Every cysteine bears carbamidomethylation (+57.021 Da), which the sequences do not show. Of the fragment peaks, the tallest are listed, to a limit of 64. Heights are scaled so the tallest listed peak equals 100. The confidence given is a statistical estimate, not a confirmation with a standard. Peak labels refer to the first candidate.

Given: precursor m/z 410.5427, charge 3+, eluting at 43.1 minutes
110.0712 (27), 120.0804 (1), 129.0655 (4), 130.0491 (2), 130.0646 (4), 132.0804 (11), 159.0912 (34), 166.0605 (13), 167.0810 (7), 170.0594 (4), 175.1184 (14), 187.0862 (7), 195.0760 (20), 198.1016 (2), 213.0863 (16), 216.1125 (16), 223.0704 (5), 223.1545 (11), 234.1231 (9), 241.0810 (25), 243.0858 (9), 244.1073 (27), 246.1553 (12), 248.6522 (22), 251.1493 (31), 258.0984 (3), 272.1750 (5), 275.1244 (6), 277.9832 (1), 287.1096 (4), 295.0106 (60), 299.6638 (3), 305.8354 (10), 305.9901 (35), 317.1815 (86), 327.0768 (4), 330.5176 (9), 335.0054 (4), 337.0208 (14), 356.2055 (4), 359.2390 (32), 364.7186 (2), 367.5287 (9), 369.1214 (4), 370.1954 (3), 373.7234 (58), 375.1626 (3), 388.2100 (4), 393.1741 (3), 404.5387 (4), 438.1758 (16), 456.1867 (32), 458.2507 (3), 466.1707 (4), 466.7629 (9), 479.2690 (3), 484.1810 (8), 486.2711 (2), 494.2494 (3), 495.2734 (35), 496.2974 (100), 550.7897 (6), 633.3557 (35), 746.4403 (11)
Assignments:
- 175.1184: y1 +R
- 246.1553: y2 +A
- 359.2390: y3 +L
- 496.2974: y4 +H
- 248.6522: y4++
- 633.3557: y5 +H
- 317.1815: y5++
- 746.4403: y6 +I
- 373.7234: y6++
- 466.7629: y7++ +W
- 495.2734: y8++ +G
- 330.5176: y8+++
- 241.0810: b2 +[Gln->pyro-Glu]-QE
- 484.1810: b4 +GW
- 479.2690: y4-NH3
- 458.2507: y7-NH3++
- 550.7897: y9-H2O++
- 223.0704: b2-H2O
- 466.1707: b4-H2O
- 213.0863: a2
- 456.1867: a4
- 404.5387: p-H2O+++
- 216.1125: internal-GW-CO
- 223.1545: internal-IH-CO
- 244.1073: internal-GW
- 251.1493: internal-IH
- 275.1244: internal-HH
- 388.2100: internal-IHH
- 494.2494: internal-GWIH
- 110.0712: Imm-H
- 159.0912: Imm-W
Match: [Gln->pyro-Glu]-QEGWIHHLAR
Estimated confidence: 99%
Mods: cyclisation to pyroglutamate on the N-terminus; Formula: C56H80N18O14; Precursor mass error: -3.1 ppm; Matched intensity: 71%; Bond coverage: 8 of 9; Order taken from the database: Q1-E2

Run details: Taxonomy: Homo sapiens. enzyme=trypsin. Fragmentation used: HCD.